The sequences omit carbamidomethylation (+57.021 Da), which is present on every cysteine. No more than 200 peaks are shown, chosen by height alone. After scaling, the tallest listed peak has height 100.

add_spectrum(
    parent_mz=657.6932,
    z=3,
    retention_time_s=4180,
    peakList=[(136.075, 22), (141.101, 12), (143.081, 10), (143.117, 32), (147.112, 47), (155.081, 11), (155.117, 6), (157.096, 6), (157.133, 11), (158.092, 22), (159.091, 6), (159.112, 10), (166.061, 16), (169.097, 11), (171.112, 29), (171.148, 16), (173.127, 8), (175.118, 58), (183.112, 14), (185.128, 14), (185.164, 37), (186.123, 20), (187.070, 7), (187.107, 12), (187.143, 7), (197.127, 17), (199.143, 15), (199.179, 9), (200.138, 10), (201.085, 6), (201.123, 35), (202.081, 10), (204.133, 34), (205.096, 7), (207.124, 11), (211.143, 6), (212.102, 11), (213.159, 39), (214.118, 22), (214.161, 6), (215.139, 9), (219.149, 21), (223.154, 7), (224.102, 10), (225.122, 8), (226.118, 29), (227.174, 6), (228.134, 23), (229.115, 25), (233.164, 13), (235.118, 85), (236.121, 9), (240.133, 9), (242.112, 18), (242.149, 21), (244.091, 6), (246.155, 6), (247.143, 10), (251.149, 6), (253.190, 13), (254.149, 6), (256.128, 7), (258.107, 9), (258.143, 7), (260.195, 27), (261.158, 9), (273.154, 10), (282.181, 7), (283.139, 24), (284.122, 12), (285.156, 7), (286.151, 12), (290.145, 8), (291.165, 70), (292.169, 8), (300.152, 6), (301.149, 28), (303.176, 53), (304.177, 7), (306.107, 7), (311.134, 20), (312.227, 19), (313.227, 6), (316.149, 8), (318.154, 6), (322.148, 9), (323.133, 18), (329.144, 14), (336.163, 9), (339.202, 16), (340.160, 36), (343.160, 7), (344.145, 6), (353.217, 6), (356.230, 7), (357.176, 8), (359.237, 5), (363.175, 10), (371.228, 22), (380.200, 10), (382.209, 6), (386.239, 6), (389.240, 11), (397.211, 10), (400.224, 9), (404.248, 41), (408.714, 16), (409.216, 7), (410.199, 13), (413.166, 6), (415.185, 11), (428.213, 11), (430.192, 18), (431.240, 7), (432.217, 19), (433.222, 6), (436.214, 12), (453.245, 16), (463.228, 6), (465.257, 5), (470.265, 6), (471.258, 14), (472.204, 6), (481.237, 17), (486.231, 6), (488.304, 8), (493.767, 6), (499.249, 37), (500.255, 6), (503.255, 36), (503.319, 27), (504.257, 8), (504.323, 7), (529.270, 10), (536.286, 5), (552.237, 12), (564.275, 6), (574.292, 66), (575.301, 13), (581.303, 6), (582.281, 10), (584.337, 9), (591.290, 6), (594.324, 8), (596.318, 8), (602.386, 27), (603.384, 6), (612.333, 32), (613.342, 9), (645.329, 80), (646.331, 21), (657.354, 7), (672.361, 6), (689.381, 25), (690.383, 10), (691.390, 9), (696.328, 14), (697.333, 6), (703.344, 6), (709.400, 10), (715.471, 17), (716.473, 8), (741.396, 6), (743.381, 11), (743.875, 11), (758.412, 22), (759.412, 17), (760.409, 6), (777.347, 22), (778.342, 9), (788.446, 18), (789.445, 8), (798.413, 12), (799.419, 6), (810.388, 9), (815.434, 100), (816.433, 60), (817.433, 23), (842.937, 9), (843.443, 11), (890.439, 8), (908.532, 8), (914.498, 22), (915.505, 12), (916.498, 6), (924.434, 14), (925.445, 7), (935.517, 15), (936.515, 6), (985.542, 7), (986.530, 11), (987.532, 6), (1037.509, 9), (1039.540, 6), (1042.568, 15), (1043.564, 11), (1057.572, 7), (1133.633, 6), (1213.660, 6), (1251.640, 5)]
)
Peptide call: NPQLQDLNIFVNSVEIK, probability 90%
Formula: C88H143N23O28
Calculated monoisotopic mass: 1970.0473 Da
Cleavages seen: 12 of 16
Order not fixed by the main ion series: N1-P2, L7-I9, N12-S13
Explained peaks: 147.112 is y1; 212.102 is b2; 260.195 is y2; 322.148 is b3-H2O; 323.133 is b3-NH3; 340.160 is b3; 371.228 is y3-H2O; 389.240 is y3; 436.214 is b4-NH3; 453.245 is b4; 488.304 is y4; 564.275 is b5-NH3; 581.303 is b5; 689.381 is y6; 690.383 is y6 13C; 696.328 is b6; 697.333 is b6 13C; 788.446 is y7; 789.445 is y7 13C; 935.517 is y8; 936.515 is y8 13C

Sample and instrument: Protease: trypsin. The fragments were produced by HCD.